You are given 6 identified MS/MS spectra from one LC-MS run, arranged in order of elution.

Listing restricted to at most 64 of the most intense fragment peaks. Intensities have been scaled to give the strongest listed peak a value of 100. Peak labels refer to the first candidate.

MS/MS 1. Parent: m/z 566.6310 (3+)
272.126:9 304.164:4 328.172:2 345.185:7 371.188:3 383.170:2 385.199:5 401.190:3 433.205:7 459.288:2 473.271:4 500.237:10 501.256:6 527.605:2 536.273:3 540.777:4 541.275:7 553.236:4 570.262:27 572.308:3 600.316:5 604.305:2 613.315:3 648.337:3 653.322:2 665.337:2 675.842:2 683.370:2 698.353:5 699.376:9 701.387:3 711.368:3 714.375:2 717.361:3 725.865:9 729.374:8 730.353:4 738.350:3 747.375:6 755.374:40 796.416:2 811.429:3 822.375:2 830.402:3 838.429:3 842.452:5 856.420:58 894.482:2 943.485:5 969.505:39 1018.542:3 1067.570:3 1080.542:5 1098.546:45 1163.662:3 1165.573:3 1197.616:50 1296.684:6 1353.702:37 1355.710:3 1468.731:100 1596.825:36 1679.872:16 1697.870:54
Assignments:
371.188  int(DGVV)
433.205  y3+
540.777  y9-H2O++
553.236  y4-NH3+
570.262  y4+
698.353  y5+
711.368  b7-H2O+
725.865  y13-H2O++
729.374  b7+
738.350  y6-NH3+
755.374  y6+
842.452  b8+
856.420  y7+
969.505  y8+
1080.542  y9-H2O+
1098.546  y9+
1197.616  y10+
1296.684  y11+
1353.702  y12+
1468.731  y13+
1596.825  y14+
1697.870  prec+
Call: TKDGVVEITGKHEER - near certain, 99%

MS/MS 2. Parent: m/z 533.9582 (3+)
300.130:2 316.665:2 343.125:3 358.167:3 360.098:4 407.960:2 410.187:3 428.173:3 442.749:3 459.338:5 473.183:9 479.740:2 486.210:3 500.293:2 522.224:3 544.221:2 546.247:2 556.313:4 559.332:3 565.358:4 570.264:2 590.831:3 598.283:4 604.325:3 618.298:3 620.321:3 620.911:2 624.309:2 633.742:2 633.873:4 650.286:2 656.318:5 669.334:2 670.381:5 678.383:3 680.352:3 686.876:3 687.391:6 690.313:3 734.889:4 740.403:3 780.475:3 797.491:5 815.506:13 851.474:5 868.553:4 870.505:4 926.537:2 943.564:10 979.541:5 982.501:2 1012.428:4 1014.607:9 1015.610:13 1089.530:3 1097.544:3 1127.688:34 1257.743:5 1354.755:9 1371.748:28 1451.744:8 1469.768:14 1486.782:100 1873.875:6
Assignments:
300.130  int(NNA)
473.183  b4+
598.283  b11-NH3++
670.381  y6-NH3+
734.889  y13-H2O++
815.506  y7+
926.537  y8-NH3+
943.564  y8+
1014.607  y9+
1127.688  y10+
1354.755  y12-NH3+
1371.748  y12+
1469.768  y13-NH3+
1486.782  y13+
Call: LDDEIAQKNNALKK - near certain, 99%

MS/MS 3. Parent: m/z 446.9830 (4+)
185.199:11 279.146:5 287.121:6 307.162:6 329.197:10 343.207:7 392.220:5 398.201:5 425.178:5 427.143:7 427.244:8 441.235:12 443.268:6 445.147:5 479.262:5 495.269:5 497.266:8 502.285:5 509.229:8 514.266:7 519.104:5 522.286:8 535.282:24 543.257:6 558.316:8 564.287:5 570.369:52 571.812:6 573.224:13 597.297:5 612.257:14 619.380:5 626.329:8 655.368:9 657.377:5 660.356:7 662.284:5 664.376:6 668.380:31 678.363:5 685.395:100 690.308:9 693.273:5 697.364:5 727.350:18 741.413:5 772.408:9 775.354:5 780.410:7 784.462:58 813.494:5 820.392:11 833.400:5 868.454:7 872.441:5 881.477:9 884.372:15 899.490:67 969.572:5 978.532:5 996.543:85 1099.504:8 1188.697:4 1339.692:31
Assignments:
570.369  y5+
685.395  y6+
690.308  b6+
784.462  y7+
881.477  y8-H2O+
899.490  y8+
978.532  y9-H2O+
996.543  y9+
Call: VEGEM[Oxidation]KVPDVDIRGPK - very likely, 90%

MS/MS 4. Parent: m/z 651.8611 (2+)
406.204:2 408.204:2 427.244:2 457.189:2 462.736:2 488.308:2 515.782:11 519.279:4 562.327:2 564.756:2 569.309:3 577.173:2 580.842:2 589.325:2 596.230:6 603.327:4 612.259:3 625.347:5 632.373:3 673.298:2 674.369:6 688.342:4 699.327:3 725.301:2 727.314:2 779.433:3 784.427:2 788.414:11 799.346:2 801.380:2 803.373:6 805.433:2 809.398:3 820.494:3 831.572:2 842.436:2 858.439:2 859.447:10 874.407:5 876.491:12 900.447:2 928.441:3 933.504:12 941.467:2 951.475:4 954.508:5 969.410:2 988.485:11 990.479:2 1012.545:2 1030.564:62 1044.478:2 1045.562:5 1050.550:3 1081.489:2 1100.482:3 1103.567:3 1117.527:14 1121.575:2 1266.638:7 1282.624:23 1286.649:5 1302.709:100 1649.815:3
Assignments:
406.204  y4+
515.782  y10++
519.279  y5+
632.373  y6+
779.433  y7+
784.427  b8+
859.447  y8-NH3+
876.491  y8+
933.504  y9+
1012.545  y10-H2O+
1030.564  y10+
1302.709  prec+
Call: SGKPGPFLLSGSR - near certain, 99%

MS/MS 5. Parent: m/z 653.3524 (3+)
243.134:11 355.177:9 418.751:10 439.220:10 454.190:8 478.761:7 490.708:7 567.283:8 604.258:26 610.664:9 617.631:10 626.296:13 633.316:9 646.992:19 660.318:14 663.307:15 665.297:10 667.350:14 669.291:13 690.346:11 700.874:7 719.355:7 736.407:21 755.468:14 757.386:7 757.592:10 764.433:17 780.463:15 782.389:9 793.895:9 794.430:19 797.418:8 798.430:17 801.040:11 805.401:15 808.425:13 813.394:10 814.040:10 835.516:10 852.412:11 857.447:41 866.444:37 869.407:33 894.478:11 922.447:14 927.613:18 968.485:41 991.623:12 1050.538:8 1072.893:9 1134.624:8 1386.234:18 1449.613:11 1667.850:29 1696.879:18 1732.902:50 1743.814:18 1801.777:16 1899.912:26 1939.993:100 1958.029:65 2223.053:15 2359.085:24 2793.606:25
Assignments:
669.291  y5+
780.463  b7+
782.389  y6+
857.447  y15-H2O++
866.444  y15++
869.407  y7+
968.485  y8+
Call: ILPNKVDPLVSLM[Oxidation]M[Oxidation]VEK - very likely, 90%

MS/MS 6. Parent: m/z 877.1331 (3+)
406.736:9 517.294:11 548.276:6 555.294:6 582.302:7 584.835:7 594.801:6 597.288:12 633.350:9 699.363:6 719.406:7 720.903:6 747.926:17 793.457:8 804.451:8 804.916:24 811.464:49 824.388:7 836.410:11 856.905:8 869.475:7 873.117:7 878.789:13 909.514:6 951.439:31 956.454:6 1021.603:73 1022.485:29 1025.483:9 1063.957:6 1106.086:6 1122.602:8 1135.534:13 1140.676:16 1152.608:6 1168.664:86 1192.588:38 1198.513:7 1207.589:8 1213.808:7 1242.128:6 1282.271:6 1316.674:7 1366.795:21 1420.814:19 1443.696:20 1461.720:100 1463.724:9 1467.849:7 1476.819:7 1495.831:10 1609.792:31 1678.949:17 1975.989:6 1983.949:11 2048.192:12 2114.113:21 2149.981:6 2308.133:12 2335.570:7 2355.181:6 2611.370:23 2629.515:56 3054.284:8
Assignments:
517.294  y4+
584.835  b11++
719.406  b14++
747.926  b15++
793.457  b8-H2O+
804.451  b16++
804.916  y15++
811.464  b8+
836.410  y7+
951.439  y8+
1021.603  b10+
1022.485  y9+
1140.676  a11+
1168.664  b11+
1192.588  y11+
1242.128  b24++
1366.795  b13+
1443.696  y14-H2O+
1461.720  y14+
1476.819  b15-H2O+
1678.949  b17+
2355.181  b23+
Call: KLPVSSAQPLFPTAGLADM[Oxidation]TAELQK - near certain, 99%

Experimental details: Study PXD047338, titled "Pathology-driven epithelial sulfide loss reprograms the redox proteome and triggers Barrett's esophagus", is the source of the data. Taxon: Homo sapiens. Conditions of this sample: material: esophageal biopsy. Digestion was done with trypsin. Spectra from timsTOF Pro 2.